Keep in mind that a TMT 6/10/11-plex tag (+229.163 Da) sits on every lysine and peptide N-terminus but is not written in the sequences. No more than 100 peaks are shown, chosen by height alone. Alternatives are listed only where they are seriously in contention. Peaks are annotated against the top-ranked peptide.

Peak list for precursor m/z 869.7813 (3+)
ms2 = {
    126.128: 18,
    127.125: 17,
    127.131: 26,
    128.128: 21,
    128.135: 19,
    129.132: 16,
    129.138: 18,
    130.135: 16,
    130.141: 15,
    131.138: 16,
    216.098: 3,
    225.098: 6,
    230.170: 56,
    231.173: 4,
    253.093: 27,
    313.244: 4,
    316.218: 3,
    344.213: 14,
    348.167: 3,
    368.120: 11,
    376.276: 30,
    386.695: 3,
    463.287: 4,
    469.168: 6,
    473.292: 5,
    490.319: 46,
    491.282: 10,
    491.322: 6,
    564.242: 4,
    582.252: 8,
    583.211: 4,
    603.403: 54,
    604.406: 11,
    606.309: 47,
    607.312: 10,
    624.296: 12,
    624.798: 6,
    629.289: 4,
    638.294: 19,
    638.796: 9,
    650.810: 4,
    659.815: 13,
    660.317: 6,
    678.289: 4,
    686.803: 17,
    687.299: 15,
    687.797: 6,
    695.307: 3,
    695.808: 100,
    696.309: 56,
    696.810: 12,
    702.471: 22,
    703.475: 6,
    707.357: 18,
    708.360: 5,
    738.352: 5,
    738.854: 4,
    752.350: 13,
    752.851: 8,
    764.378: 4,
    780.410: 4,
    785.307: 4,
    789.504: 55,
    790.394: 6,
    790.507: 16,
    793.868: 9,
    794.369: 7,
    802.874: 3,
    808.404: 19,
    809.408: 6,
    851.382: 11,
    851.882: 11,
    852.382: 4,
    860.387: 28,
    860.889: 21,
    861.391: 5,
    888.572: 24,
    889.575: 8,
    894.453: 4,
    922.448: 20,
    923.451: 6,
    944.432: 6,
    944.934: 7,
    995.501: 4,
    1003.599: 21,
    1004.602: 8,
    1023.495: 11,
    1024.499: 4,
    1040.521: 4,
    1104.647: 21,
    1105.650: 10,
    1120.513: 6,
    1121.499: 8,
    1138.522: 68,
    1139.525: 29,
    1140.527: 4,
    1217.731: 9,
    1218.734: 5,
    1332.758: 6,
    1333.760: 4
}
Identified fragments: tag reporter at 126.128, tag reporter at 127.125, tag reporter at 127.131, tag reporter at 128.128, tag reporter at 128.135, tag reporter at 129.132, tag reporter at 129.138, tag reporter at 130.135, tag reporter at 130.141, tag reporter at 131.138, int(TN) at 216.098, int(DH-CO) at 225.098, intact tag at 230.170, intact tag iso1 at 231.173, int(DH) at 253.093, a1 at 316.218, b1 at 344.213, int(DHD) at 368.120, y1 at 376.276, a2 at 463.287, int(TDHD) at 469.168, y2-NH3 at 473.292, y2 at 490.319, b2 at 491.282, y2 iso1 at 491.322, y3 at 603.403, y3 iso1 at 604.406, b3 at 606.309, b3 iso1 at 607.312, b9-H2O^2 at 629.289, b9^2 at 638.294, b9^2 iso1 at 638.796, b10-H2O^2 at 686.803, b10-H2O^2 iso1 at 687.299, b10-H2O^2 iso2 at 687.797, b10^2 at 695.808, b10^2 iso1 at 696.309, b10^2 iso2 at 696.810, y4 at 702.471, y4 iso1 at 703.475, b4 at 707.357, b4 iso1 at 708.360, b11^2 at 752.350, b11^2 iso1 at 752.851, a5 at 780.410, y5 at 789.504, b5-H2O at 790.394, y5 iso1 at 790.507, b12-H2O^2 at 793.868, b12-H2O^2 iso1 at 794.369, b12^2 at 802.874, b5 at 808.404, b5 iso1 at 809.408, b13-H2O^2 at 851.382, b13-H2O^2 iso1 at 851.882, b13-H2O^2 iso2 at 852.382, b13^2 at 860.387, b13^2 iso1 at 860.889, b13^2 iso2 at 861.391, y6 at 888.572, y6 iso1 at 889.575, a6 at 894.453, b6 at 922.448, b6 iso1 at 923.451, b15-H2O^2 at 944.432, b15-H2O^2 iso1 at 944.934, a7 at 995.501, y7 at 1003.599, y7 iso1 at 1004.602, b7 at 1023.495, b7 iso1 at 1024.499, y8 at 1104.647, y8 iso1 at 1105.650, b8-H2O at 1120.513, b8-NH3 at 1121.499, b8 at 1138.522, b8 iso1 at 1139.525, b8 iso2 at 1140.527, y9 at 1217.731, y9 iso1 at 1218.734, y10 at 1332.758, y10 iso1 at 1333.760
Candidate: NFDTTNTDHDLTDVSVLNK (firm, 99%)
Molecular formula: C106[13C]8H181N27[15N]2O40
Monoisotopic mass: 2606.3230 Da
Share of listed intensity explained: 93%

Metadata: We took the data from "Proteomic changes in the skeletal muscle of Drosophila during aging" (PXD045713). Sample source (organism): Drosophila melanogaster. The sample: run type: fraction series; strain: w1118; material: thorax (skeletal muscle), male; mixed conditions: age 1 week and 8 weeks; fraction: 12. The protein sample was treated with trypsin for digestion. Which instrument and fragmentation? Orbitrap Fusion and HCD.